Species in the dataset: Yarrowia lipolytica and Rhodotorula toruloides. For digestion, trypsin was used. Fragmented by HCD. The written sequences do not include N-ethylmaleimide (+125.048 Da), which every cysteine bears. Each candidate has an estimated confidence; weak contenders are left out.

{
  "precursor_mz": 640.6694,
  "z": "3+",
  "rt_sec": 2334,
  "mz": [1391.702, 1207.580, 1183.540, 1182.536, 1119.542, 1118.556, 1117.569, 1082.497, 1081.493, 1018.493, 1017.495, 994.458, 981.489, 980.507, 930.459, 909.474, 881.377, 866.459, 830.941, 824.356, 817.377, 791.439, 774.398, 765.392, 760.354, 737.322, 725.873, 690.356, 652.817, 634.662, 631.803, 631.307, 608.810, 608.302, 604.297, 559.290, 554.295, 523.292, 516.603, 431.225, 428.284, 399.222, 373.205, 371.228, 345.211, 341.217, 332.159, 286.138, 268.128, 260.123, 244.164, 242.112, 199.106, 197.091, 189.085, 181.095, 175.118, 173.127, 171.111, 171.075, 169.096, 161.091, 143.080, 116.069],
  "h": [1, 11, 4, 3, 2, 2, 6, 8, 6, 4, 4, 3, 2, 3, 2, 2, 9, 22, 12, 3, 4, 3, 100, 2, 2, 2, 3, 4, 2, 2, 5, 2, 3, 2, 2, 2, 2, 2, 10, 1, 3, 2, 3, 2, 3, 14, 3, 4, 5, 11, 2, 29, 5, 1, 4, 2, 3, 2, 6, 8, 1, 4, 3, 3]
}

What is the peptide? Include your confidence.
STALPAYVHAGREPEPPK
Assignment confidence: almost certain
Not ruled out: none close

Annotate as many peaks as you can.
a2 at 161.091 | int(PA) at 169.096 | b2-H2O at 171.075 | y3^2+ at 171.111 | b2 at 189.085 | b3-H2O at 242.112 | y2 at 244.164 | b3 at 260.123 | int(PAY) at 332.159 | y3 at 341.217 | a4 at 345.211 | b4 at 373.205 | int(PAYV) at 431.225 | y15^3+ at 554.295 | y10^2+ at 559.290 | prec-H2O^3+ at 634.662 | y12^2+ at 690.356 | b14^2+ at 725.873 | y14-H2O^2+ at 765.392 | y14^2+ at 774.398 | y15^2+ at 830.941 | y16^2+ at 866.459 | y8 at 909.474 | y9 at 980.507 | y10 at 1117.569